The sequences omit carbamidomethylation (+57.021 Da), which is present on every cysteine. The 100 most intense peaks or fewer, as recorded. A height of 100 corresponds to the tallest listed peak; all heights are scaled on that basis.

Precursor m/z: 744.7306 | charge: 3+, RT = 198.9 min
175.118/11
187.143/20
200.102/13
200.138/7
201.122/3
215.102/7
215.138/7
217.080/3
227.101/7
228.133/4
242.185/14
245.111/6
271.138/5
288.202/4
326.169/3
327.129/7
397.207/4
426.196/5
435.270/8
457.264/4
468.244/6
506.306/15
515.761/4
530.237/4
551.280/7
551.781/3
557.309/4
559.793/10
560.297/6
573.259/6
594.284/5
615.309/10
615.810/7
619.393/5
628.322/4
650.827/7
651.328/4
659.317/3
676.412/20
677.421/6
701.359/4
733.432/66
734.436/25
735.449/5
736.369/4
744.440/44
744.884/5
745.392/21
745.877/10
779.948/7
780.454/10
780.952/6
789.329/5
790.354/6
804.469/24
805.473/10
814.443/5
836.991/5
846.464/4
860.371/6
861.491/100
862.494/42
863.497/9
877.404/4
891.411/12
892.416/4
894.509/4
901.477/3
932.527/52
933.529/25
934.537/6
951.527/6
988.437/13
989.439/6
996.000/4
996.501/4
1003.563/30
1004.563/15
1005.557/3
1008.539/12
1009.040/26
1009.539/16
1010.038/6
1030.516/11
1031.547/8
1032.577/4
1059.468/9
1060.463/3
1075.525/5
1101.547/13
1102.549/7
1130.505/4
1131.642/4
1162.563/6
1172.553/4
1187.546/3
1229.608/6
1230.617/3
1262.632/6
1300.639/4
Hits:
1) IKPGGDVFSEAQAAGAGGLAFIR 99%
Mods: none
Elemental formula: C100H158N28O30
Calculated mass: 2231.1699 Da
Precursor mass error: +0.0 ppm
Bonds covered: 16 of 22
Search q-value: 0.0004
Precursor neutral mass: 2231.170 Da
Residues the ladder does not order: I1-K2, P3-F8
Matched peaks:
m/z 175.118: y1
m/z 288.202: y2
m/z 435.270: y3
m/z 506.306: y4
m/z 619.393: y5
m/z 676.412: y6
m/z 733.432: y7
m/z 804.469: y8
m/z 861.491: y9
m/z 932.527: y10
m/z 1003.563: y11
m/z 996.000: y21(2+)
m/z 242.185: b2
m/z 814.443: b8
m/z 901.477: b9
m/z 1030.516: b10
m/z 515.761: b10(2+)
m/z 1101.547: b11
m/z 551.280: b11(2+)
m/z 1229.608: b12
m/z 615.309: b12(2+)
m/z 1300.639: b13
m/z 650.827: b13(2+)
m/z 701.359: y15-NH3(2+)
m/z 200.102: internal-AQ
m/z 215.102: internal-DV
m/z 217.080: internal-SE
m/z 228.133: internal-GGL
m/z 271.138: internal-AQA
m/z 327.129: internal-PGGD
m/z 426.196: internal-PGGDV
m/z 551.781: b11(2+)+i
m/z 615.810: b12(2+)+i
m/z 651.328: b13(2+)+i
m/z 677.421: y6+i
m/z 734.436: y7+i
m/z 805.473: y8+i
m/z 862.494: y9+i
m/z 863.497: y9+2i
m/z 933.529: y10+i
m/z 934.537: y10+2i
m/z 996.501: y21(2+)+i
m/z 1004.563: y11+i
m/z 1005.557: y11+2i
m/z 1102.549: b11+i
m/z 1230.617: b12+i

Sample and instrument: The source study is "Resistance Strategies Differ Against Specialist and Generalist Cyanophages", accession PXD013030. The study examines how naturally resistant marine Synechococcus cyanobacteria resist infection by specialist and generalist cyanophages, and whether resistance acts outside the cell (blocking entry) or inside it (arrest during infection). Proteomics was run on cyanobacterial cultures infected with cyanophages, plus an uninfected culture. Conditions of this sample: organism: Synechococcus; treatment: cyanophage infection. Enzymatic digestion was performed using trypsin. Fragment spectra were generated by HCD and measured on Q Exactive.